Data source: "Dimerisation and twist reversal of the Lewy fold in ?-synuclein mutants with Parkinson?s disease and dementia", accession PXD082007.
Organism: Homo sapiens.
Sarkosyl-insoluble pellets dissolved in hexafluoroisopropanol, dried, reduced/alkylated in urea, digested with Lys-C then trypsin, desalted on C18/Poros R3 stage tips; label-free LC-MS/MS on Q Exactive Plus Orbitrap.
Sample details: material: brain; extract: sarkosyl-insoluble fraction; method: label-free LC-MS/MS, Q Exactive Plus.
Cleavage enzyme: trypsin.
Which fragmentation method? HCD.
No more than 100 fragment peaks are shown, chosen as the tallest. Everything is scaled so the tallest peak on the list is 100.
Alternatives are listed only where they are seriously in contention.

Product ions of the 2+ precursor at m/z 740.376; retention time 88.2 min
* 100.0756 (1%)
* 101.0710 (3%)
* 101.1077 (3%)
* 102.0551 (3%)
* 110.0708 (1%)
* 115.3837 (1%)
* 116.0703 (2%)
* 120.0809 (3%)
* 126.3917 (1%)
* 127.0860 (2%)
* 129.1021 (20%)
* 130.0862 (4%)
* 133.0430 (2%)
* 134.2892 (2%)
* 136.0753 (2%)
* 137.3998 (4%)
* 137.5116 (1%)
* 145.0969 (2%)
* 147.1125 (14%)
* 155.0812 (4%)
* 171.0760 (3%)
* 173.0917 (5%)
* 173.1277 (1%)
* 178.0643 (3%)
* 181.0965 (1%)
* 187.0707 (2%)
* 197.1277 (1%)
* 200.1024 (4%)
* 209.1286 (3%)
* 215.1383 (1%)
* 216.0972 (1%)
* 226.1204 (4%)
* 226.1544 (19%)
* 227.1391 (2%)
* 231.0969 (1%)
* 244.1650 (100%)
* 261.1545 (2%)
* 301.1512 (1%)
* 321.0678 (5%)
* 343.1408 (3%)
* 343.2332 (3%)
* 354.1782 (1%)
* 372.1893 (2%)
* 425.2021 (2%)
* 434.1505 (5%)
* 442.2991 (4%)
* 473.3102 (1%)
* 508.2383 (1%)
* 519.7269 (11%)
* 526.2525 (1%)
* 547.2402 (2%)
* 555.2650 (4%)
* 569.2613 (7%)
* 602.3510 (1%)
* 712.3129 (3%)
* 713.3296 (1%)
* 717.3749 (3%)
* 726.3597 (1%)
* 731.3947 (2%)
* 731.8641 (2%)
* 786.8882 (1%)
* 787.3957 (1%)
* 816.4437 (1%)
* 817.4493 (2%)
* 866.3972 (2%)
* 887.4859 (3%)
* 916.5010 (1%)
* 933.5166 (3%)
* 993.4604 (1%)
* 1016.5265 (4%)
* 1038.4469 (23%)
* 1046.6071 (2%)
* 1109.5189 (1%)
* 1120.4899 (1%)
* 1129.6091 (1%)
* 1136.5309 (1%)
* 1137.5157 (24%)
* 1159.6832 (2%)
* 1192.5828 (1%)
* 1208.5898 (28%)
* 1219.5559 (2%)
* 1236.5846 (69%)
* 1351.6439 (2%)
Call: C[+57.0215]C[+57.0215]LLYRGDVVPK (prob. 99%)
Chemical formula: C64H106N18O18S2; Matched intensity: 76%; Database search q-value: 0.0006; Neutral mass: 1478.737 Da; Specificity: one end was not made by the enzyme; Stretches of unproven order: Y5-R6, G7-D8
Ion assignments: y2 244.17, b10 1236.58, a10 1208.59, b9 1137.52, b8 1038.45, y1-H2O 129.10, y2-H2O 226.15, y1 147.11, b8²⁺ 519.73, b9²⁺ 569.26, b2 321.07, b3 434.15, y1-NH3 130.09, y4 442.30, y3 343.23, immonium K 101.11, y8 933.52, y10 1159.68, a1 133.04, immonium Y 136.08, y2-NH3 227.14, b10-NH3 1219.56, b6 866.40, precursor-NH3²⁺ 731.86, b4 547.24, b9-NH3 1120.49, int. VP 197.13, a9 1109.52